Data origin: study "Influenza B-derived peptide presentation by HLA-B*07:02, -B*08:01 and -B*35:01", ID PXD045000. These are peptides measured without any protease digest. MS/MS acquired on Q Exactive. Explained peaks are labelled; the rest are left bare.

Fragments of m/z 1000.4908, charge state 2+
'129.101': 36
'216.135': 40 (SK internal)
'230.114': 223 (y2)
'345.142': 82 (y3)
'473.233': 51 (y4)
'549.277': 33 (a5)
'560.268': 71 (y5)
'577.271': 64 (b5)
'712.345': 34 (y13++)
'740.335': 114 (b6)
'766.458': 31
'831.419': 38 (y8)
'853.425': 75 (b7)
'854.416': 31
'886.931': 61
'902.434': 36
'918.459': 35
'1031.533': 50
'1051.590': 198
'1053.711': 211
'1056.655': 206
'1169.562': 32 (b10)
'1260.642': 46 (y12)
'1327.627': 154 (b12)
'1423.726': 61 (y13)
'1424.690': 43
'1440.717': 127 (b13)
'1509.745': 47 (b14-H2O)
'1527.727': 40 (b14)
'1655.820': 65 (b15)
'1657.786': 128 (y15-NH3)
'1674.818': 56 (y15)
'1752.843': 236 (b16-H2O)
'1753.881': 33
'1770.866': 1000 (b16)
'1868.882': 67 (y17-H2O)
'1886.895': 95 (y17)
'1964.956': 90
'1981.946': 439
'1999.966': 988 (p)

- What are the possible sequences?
  LPDNHYLSTQSALSKDPN
Reliability: 99%
Close rivals: n/a

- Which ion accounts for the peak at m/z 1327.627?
  m/z 1327.627: b12, the first 12 residues (LPDNHYLSTQSA), charge 1+.